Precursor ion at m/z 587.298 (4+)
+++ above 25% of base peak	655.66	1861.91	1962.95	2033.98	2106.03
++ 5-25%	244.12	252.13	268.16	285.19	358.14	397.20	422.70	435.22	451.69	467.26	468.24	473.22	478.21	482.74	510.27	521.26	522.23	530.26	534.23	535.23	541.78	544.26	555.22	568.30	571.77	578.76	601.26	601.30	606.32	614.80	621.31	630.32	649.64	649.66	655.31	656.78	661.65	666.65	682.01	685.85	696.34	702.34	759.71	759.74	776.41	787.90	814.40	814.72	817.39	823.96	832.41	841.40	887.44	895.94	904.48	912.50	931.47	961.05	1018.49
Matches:
1. AGLAATAESYKQHNQDLINSSK (confidence 0.90)
Monoisotopic mass: 2345.1612 Da
Matched intensity: 37%
Order not fixed by the main ion series: A1-L3, E8-S9, Y10-N14, D16-I18, N19-K22
Fragment matches:
m/z 435.22: y(4)
m/z 776.41: y(7)
m/z 904.48: y(8)
m/z 787.90: y(13)(2+)
m/z 895.94: y(15)(2+)
m/z 1861.91: y(16)
m/z 931.47: y(16)(2+)
m/z 621.31: y(16)(3+)
m/z 1962.95: y(17)
m/z 2033.98: y(18)
m/z 702.34: y(19)(3+)
m/z 887.44: y(8)-17
m/z 467.26: b(6)-18
m/z 358.14: internal NQD

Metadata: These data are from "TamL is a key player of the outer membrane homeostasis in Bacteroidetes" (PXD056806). The sample comes from Flavobacterium johnsoniae. Sample conditions: medium: CYE medium. The enzyme used for digestion was trypsin. What were the spectra measured on? timsTOF Pro.